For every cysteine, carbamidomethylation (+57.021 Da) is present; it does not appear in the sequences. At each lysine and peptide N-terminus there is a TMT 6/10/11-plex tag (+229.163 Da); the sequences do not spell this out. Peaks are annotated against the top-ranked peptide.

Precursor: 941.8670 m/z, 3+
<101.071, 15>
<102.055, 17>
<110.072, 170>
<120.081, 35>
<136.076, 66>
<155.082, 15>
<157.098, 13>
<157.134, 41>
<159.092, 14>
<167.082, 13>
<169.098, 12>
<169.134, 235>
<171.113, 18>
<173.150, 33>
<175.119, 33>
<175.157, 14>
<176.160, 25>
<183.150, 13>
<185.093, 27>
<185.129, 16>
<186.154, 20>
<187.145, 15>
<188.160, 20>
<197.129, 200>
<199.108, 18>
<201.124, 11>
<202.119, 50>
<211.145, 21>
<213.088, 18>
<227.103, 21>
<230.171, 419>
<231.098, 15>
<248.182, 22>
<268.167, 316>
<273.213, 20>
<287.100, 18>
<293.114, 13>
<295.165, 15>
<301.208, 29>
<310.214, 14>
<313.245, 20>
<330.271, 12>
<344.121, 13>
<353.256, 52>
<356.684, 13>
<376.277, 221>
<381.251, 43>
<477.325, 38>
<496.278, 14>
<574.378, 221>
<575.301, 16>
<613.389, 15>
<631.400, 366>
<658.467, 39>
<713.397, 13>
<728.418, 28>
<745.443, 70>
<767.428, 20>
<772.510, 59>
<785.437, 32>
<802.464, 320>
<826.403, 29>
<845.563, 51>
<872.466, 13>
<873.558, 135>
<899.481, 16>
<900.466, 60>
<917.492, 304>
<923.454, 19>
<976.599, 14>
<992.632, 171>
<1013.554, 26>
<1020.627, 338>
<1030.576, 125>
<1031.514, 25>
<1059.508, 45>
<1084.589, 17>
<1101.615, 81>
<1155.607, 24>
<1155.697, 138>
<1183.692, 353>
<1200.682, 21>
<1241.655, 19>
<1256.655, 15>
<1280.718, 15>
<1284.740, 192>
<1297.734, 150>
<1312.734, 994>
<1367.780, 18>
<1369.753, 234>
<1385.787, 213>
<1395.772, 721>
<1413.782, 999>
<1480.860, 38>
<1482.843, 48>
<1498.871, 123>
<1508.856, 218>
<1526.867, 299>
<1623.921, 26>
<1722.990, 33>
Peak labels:
  102.055 imm E
  120.081 imm F
  136.076 imm Y
  155.082 internal-GP
  157.134 internal-AI-CO
  169.134 internal-PV-CO
  171.113 internal-VA
  183.150 internal-LP-CO
  185.129 internal-AI
  197.129 internal-PV
  199.108 internal-PT
  211.145 internal-LP
  213.088 internal-ET-H2O
  230.171 intact tag
  231.098 internal-ET
  268.167 internal-PVA
  273.213 a1
  287.100 internal-N[Deamidated]GN
  293.114 internal-YE
  301.208 b1
  310.214 internal-LPV
  344.121 internal-N[Deamidated]GNG
  376.277 y1
  381.251 internal-LPVA
  477.325 y2
  496.278 internal-PVAIN[Deamidated]
  574.378 y3
  613.389 y4-H2O
  631.400 y4
  658.467 b2
  728.418 y5-NH3
  745.443 y5
  772.510 b3
  785.437 y6-NH3
  802.464 y6
  845.563 a4
  873.558 b4
  899.481 y7-H2O
  900.466 y7-NH3
  917.492 y7
  992.632 a5
  1013.554 y8-NH3
  1020.627 b5
  1030.576 y8
  1084.589 y9-NH3
  1101.615 y9
  1155.697 a6
  1183.692 b6
  1200.682 y10
  1280.718 y11-NH3
  1284.740 a7
  1297.734 y11
  1312.734 b7
  1385.787 a8
  1395.772 b8-H2O
  1413.782 b8
  1498.871 a9
  1508.856 b9-H2O
  1526.867 b9
  1623.921 b10
  1722.990 b11
Match: AKNTFYETLPVAIN[Deamidated]GNGPTK (0.99)
Modifications: deamidation on N14 | Formula: C120[13C]12H210N27[15N]3O37 | Calculated monoisotopic mass: 2822.5787 Da | Precursor mass error: +0.2 ppm | Bond coverage: 19 of 19 | Species: Homo sapiens

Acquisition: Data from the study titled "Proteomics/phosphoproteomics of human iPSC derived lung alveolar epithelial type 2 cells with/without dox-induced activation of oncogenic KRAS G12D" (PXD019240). The sample material stems from Homo sapiens. Sample conditions: strain: iPSC line with NKX2-1 GFP and SFTPC tdTomato reporters; material: iPSC-derived alveolar epithelial type 2 cells; genotype: doxycycline-inducible KRAS G12D in AAVS1; extract: whole proteome; tmt mix: doxycycline vs vehicle. Peptides were produced with trypsin as the protease. Acquired on Q Exactive HF-X. Where isotope peaks gave a fragment's charge, it was converted to its singly charged m/z.